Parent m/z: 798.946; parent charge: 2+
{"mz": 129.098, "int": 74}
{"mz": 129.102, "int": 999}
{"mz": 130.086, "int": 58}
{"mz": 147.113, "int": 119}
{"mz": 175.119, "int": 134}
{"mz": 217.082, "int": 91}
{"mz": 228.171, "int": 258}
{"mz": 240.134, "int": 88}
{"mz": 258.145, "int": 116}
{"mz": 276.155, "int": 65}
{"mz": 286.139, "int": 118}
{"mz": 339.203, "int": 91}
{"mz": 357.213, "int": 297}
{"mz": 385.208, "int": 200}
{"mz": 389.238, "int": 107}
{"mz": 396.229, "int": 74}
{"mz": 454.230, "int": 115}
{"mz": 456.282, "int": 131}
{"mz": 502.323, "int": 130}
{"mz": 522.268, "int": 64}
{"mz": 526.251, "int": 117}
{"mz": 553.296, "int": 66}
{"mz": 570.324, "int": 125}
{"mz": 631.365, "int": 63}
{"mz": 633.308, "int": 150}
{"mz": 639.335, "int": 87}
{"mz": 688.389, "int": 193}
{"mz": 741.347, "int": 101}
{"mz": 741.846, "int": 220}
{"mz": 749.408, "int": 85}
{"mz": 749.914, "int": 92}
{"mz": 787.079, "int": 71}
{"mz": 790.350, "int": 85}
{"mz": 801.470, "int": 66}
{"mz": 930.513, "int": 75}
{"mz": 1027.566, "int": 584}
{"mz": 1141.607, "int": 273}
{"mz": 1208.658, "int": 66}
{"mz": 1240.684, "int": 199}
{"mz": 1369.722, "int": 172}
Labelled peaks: 147.113 -> y1 +K, 276.155 -> y2 +E, 389.238 -> y3 +L, 502.323 -> y4 +I, 631.365 -> y5 +E, 688.389 -> y6 +G, 801.470 -> y7 +I, 930.513 -> y8 +E, 1027.566 -> y9 +P, 1141.607 -> y10 +N, 1240.684 -> y11 +V, 1369.722 -> y12 +E, 749.408 -> y13 2+ +K, 228.171 -> b2 +VK, 357.213 -> b3 +E, 456.282 -> b4 +V, 570.324 -> b5 +N, 1208.658 -> b11, 129.102 -> y1-H2O, 130.086 -> y1-NH3, 258.145 -> y2-H2O, 339.203 -> b3-H2O, 553.296 -> b5-NH3, 454.230 -> internal NPEI, 526.251 -> internal PEIGE, 639.335 -> internal PEIGEI, 749.914 -> y13 2+ iso1
Candidate: VKEVNPEIGEILEK - 99%
PTMs: none
Explained intensity: 76%
Bonds covered: 13 of 13
Neutral mass: 1595.877 Da
Residues the ladder does not order: none

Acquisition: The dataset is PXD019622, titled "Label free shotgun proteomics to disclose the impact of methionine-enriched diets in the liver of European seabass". The specimen is from Dicentrarchus labrax. Recorded for this sample: material: liver; time: 85 days of feeding. Peptides were produced with trypsin as the protease. The instrument was Q Exactive.